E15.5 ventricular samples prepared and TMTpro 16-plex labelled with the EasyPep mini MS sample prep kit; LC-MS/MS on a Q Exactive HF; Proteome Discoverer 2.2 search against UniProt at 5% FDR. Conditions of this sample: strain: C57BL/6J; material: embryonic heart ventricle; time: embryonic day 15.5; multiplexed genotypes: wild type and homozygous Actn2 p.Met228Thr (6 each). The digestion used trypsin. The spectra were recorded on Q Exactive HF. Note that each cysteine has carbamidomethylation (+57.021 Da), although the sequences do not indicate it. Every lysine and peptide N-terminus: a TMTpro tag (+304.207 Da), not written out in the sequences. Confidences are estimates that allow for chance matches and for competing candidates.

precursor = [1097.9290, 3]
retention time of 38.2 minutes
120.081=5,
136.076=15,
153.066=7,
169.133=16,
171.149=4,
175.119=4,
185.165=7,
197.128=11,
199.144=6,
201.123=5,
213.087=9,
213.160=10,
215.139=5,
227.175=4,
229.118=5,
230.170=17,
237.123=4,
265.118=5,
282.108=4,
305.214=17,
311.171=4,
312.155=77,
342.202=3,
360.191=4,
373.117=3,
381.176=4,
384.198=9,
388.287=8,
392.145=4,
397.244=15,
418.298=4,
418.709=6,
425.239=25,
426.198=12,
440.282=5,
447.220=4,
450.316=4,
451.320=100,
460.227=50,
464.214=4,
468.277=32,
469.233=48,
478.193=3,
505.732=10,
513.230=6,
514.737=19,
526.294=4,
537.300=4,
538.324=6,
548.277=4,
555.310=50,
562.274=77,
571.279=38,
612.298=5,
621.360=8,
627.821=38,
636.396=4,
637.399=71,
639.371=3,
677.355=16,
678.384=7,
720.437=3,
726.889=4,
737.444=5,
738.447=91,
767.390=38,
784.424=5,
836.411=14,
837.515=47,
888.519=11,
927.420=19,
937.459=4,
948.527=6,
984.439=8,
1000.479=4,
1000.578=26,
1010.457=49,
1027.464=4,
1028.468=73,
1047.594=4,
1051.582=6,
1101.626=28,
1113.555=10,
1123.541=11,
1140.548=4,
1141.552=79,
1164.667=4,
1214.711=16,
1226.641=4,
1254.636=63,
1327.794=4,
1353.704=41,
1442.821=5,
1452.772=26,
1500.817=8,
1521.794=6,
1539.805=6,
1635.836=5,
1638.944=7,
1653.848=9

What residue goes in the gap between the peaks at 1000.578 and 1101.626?
Difference 101.048, in line with threonine (T) (residue mass 101.048).

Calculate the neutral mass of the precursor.
3290.765 Da, i.e. (m/z − 1.00728) × 3.

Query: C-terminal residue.
Residue: lysine (K).

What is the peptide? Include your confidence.
YSPDCTIIVVSNPVDILTYVTWK (confidence 0.99)

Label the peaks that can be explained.
imm Y (136.076), PV-CO internal (169.133), VV-CO internal (171.149), IV-CO internal (185.165), PV internal (197.128), VV internal (199.144), VT internal (201.123), PD internal (213.087), IV internal (213.160), TI internal (215.139), II internal (227.175), DI internal (229.118), TY-CO internal (237.123), TY internal (265.118), intact tag (305.214), NPV internal (311.171), PVD internal (312.155), DIL internal (342.202), PDC internal (373.117), PVDI internal (425.239), NPVD internal (426.198), a1 (440.282), y1 (451.320), b1 (468.277), b2-H2O (537.300), PVDIL internal (538.324), b2 (555.310), y2 (637.399), PVDILT internal (639.371), y3-H2O (720.437), y3 (738.447), b4 (767.390), y4 (837.515), b5 (927.420), a6 (1000.479), y5 (1000.578), b6-H2O (1010.457), b6 (1028.468), y6 (1101.626), a7 (1113.555), b7-H2O (1123.541), b7 (1141.552), y7 (1214.711), a8 (1226.641), b8 (1254.636), y8 (1327.794), b9 (1353.704), y9 (1442.821), b10 (1452.772), b11-H2O (1521.794), b11 (1539.805), b12-H2O (1635.836), y11 (1638.944), b12 (1653.848)
Likely also present: LMEPIYLVEIQCPEQVVGGIYGVLNR (3+), giving y1 (175.119), b3 (678.384), b5 (888.519), y9 (948.527), y10 (1047.594), b6 (1051.582), b7 (1164.667), y14 (1500.817)